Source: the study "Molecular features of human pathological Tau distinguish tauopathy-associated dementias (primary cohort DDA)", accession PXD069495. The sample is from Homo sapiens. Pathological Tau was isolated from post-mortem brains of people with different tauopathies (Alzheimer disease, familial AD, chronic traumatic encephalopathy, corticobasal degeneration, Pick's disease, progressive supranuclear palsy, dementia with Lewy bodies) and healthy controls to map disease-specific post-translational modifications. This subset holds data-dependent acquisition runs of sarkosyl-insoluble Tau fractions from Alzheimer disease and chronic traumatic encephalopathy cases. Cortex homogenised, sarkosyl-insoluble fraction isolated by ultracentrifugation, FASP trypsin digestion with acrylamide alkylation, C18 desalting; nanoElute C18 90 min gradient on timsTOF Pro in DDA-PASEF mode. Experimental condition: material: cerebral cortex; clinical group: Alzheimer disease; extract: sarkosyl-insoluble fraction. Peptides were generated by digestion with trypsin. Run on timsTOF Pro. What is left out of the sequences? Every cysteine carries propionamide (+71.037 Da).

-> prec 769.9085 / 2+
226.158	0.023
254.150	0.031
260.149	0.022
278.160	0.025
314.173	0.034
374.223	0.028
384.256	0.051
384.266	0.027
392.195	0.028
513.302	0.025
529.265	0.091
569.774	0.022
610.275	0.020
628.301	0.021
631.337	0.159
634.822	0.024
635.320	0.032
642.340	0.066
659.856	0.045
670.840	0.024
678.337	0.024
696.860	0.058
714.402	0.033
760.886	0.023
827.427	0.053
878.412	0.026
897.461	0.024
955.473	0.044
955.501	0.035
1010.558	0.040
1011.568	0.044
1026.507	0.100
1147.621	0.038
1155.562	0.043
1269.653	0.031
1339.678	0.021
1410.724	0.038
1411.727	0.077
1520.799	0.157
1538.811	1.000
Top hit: KAALEAQNALHNMK [secure]
Modified residues: none | Molecular formula: C65H111N21O20S | Theoretical neutral mass: 1537.8035 Da | Explained intensity: 75% | Bonds covered: 12 of 13 | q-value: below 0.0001 | Protein's organism: Homo sapiens | Precursor neutral mass: 1537.802 Da
Peak identities:
392.195	y(3)
529.265	y(4)
642.340	y(5)
827.427	y(7)
955.473	y(8)
1026.507	y(9)
1155.562	y(10)
634.822	y(11)^2+
1339.678	y(12)
1410.724	y(13)
384.256	b(4)
513.302	b(5)
1010.558	b(10)
1147.621	b(11)
631.337	b(12)^2+
696.860	b(13)^2+
569.774	y(10)-NH3^2+
254.150	b(3)-NH3
1538.811	p
314.173	internal ALE
635.320	y(11)^2+ isotope
1011.568	b(10) isotope